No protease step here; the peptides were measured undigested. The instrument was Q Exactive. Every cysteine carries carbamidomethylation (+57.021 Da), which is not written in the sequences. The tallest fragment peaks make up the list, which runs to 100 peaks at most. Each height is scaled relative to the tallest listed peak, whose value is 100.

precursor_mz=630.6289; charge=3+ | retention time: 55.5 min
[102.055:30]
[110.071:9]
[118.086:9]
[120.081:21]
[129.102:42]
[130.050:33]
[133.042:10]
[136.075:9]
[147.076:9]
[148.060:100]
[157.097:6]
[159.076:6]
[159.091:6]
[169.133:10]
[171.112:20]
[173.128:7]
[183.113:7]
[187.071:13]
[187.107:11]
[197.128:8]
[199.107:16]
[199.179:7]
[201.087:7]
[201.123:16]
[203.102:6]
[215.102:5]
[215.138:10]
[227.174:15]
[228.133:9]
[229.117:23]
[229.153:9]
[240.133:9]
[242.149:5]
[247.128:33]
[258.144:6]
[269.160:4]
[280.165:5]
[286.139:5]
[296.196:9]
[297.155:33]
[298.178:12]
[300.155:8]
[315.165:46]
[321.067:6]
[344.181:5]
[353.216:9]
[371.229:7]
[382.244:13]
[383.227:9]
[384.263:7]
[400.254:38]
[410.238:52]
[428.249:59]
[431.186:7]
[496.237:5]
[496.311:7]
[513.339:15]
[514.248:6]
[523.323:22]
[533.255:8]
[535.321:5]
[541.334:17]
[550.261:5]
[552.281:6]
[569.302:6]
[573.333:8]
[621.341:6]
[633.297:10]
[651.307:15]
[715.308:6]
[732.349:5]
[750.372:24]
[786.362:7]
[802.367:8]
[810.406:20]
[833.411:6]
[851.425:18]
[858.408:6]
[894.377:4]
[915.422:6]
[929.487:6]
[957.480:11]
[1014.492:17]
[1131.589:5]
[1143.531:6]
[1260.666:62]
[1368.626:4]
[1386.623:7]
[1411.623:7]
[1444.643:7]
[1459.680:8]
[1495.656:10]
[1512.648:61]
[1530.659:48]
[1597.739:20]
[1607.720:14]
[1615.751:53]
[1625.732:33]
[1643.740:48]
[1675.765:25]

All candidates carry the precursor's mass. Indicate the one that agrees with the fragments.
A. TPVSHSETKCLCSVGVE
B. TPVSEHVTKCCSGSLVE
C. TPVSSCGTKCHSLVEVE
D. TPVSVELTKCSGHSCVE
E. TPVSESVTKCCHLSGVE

TPVSEHVTKCCSGSLVE, choice B.

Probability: 0.99
Peaks accounted for: 148.060 y1 | 247.128 y2 | 199.107 b2 | 298.178 b3 | 514.248 b5 | 651.307 b6 | 750.372 b7 | 851.425 b8 | 1386.623 b12 | 1530.659 b14 | 1643.740 b15 | 130.050 y1-H2O | 229.117 y2-H2O | 280.165 b3-H2O | 496.237 b5-H2O | 633.297 b6-H2O | 833.411 b8-H2O | 1512.648 b14-H2O | 1625.732 b15-H2O | 171.112 a2 | 1615.751 a15 | 240.133 int(GSL-H2O) | 258.144 int(GSL) | 550.261 int(PVSEH) | 102.055 imm(E) | 110.071 imm(H) | 133.042 imm(C(cam))